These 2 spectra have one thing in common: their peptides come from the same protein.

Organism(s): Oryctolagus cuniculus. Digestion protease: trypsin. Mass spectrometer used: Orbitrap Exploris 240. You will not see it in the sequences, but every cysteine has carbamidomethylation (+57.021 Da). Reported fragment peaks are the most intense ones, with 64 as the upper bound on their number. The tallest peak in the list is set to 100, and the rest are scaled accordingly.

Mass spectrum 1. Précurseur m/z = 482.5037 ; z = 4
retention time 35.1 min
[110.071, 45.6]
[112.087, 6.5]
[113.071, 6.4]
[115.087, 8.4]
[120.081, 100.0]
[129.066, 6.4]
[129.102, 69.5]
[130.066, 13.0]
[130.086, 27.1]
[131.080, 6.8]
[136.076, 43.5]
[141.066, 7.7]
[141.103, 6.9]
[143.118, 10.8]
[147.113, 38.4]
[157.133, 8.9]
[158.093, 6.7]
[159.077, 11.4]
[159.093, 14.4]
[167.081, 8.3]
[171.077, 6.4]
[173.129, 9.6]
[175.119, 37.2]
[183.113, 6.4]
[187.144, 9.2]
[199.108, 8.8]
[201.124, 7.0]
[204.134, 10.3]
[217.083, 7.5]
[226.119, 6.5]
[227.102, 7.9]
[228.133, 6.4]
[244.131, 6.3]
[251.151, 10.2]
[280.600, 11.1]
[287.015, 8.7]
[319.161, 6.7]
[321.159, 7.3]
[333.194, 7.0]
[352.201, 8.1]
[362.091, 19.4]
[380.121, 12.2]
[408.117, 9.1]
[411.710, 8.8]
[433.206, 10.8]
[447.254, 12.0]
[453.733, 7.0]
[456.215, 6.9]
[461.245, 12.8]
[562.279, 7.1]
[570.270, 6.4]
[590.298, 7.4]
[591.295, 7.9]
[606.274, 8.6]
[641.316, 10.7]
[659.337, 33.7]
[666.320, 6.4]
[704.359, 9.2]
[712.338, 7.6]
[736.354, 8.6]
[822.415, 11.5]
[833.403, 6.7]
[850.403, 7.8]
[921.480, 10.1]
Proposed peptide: KDGHEVVGVFTVPDKDGK (99%)
Assigned peaks: immonium F (120.081) | y1-H2O (129.102) | immonium H (110.071) | y1 (147.113) | y6 (659.337) | y1-NH3 (130.086) | b9 2+ (461.245) | y4 (447.254) | b8 (822.415) | y2 (204.134) | b9 (921.480) | internal TV-CO (173.129) | b8 2+ (411.710) | b2-NH3 (227.102) | y5 (562.279) | internal TV (201.124) | y3 (319.161) | b2-H2O (226.119) | internal TV-H2O (183.113) | b6 (666.320) | b2 (244.131)

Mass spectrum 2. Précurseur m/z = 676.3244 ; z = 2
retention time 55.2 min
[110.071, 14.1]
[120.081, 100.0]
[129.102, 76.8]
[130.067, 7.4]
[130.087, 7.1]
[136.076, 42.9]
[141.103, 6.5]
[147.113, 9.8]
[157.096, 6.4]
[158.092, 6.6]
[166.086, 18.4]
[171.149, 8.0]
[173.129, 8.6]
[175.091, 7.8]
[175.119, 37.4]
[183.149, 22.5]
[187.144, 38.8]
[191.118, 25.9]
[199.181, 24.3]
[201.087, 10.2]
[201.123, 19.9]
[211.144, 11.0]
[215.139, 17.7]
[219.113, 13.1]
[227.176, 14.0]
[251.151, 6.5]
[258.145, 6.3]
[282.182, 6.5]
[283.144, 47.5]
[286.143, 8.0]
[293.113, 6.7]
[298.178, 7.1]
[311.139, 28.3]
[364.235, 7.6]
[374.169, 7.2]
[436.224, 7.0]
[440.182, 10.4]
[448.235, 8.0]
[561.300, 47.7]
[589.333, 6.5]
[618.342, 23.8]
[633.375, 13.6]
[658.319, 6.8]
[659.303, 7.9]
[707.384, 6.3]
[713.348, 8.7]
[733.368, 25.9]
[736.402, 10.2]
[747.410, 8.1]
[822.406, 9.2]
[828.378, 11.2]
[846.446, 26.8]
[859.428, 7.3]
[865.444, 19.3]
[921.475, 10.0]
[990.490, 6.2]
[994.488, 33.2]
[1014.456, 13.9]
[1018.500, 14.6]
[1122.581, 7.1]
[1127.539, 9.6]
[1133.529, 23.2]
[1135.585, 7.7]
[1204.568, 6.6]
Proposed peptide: FADGDIDAVLCR (90%)
Assigned peaks: immonium F (120.081) | y1 (175.119) | y7 (846.446) | a2 (191.118) | y6 (733.368) | y5 (618.342) | y10 (1133.529) | y9 (1018.500) | b2 (219.113) | y3 (448.235) | y1-NH3 (158.092) | y11 (1204.568)
Looks chimeric with: DLKEEFTEALR (2+, m/z 675.84): y5 (589.333) | y6 (736.402) | y7 (865.444) | y8 (994.488) | y9 (1122.581)

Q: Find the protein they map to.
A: 10-formyltetrahydrofolate dehydrogenase (ALDH1L1, G1T8P1).

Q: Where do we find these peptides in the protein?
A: KDGHEVVGVFTVPDKDGK (26-43), FADGDIDAVLCR (755-766).

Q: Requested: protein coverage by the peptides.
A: 30 of 842 amino acid residues (4%).